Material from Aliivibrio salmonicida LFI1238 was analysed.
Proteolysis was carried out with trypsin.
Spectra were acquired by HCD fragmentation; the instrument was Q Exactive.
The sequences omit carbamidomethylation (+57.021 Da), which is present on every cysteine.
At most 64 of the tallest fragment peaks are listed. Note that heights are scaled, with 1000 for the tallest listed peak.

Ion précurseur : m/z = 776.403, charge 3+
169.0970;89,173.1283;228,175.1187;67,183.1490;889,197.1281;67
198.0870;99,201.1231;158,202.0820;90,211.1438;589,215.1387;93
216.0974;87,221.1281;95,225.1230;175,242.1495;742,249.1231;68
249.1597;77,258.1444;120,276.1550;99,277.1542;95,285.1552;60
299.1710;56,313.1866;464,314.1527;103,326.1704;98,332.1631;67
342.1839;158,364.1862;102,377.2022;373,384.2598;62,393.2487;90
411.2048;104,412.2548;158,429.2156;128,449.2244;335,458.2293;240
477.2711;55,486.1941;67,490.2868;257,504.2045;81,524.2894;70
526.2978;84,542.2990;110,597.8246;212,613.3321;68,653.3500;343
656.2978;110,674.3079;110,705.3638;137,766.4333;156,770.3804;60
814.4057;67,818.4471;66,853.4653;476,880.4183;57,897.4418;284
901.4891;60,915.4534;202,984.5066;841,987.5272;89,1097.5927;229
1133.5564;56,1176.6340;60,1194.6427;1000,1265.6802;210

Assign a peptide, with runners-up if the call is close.
IQAVNSSNTFAPIMSLYLTEK
Reliability: 99%

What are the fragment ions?
ion	m/z
int. AP	169.0970
int. SL-CO	173.1283
int. PI-CO	183.1490
int. LT-H2O	197.1281
int. NT-H2O	198.0870
int. SL	201.1231
int. NS	202.0820
int. PI	211.1438
int. LT	215.1387
int. NT	216.0974
int. TF-CO	221.1281
b2-NH3	225.1230
b2	242.1495
int. TF	249.1231
int. LY-CO	249.1597
y2-H2O	258.1444
y2	276.1550
int. LY	277.1542
int. AVN	285.1552
int. QAV	299.1710
b3	313.1866
int. IMS-H2O	314.1527
int. IMS	332.1631
int. PIM	342.1839
int. SLY	364.1862
y3	377.2022
a4	384.2598
b4	412.2548
int. PIMS	429.2156
int. SLYL	477.2711
y4	490.2868
b5	526.2978
int. PIMSL	542.2990
y10++	597.8246
b6	613.3321
y5	653.3500
int. PIMSLY	705.3638
y6	766.4333
b8	814.4057
y7	853.4653
b9-H2O	897.4418
b9	915.4534
y8	984.5066
y9	1097.5927
b11	1133.5564
y10-H2O	1176.6340
y10	1194.6427
y11	1265.6802

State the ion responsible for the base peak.
The peak at m/z 1194.6427 is the ion y10, which here means the last 10 residues (PIMSLYLTEK), charge 1+.

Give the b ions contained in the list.
b2, b3, b4, b5, b6, b8, b9 and b11.

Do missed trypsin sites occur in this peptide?
Count: 0.